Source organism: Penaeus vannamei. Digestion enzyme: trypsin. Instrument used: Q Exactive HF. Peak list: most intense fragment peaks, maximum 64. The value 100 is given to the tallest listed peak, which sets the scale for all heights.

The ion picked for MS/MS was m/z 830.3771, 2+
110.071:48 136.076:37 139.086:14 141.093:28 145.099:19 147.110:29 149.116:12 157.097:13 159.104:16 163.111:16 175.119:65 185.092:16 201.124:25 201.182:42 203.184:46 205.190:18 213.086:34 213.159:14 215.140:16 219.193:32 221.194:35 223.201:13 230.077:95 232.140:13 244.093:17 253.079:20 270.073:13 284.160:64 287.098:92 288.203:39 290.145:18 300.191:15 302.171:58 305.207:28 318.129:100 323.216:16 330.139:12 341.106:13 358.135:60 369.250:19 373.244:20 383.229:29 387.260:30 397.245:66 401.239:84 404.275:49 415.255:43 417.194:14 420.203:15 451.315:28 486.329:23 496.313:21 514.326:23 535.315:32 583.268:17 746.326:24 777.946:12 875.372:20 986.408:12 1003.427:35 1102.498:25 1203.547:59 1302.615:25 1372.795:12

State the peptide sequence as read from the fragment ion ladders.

A neutral mass of 1658.740 Da follows from the precursor at m/z 830.3771 with charge 2+.

y fragments, read from the C-terminus, starting with one water and one proton (19.018):
y1 175.119: +156.101 = R
y2 232.140: +57.021 = G
y4 420.203: +188.063 = tentatively G + M, or S + T, order unknown
y5 583.268: +163.065 = Y
y6 746.326: +163.058 = Y
y7 875.372: +129.046 = E
y8 1003.427: +128.055 = Q
y9 1102.498: +99.071 = V
y10 1203.547: +101.049 = T
y11 1302.615: +99.068 = V
Delta (MH+ - last y): 357.13 = residues left unassigned

b series, read from the N-terminus, beginning at a proton (1.007):
b2 230.077: +229.070 = tentatively D + N, order unknown
b3 287.098: +57.021 = G
b4 358.135: +71.037 = A

Combined: <229.070>GAVTVQEYY<188.063>GR. These steps give only the mass of each gap.

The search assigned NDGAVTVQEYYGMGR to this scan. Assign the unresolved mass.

229.070 = ND (calculated 229.070)
188.063 = GM (calculated 188.062)
Whole peptide: calculated 1658.736 Da, measured 1658.740.

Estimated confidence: 99%
Annotation:
immonium Y	136.076
y1	175.119
b2	230.077
y2	232.140
DGA internal	244.093
b3-NH3	270.073
b3	287.098
VTV internal	300.191
a4	330.139
b4-NH3	341.106
b4	358.135
y4	420.203
y5	583.268
y6	746.326
y7	875.372
y8-NH3	986.408
y8	1003.427
y9	1102.498
y10	1203.547
y11	1302.615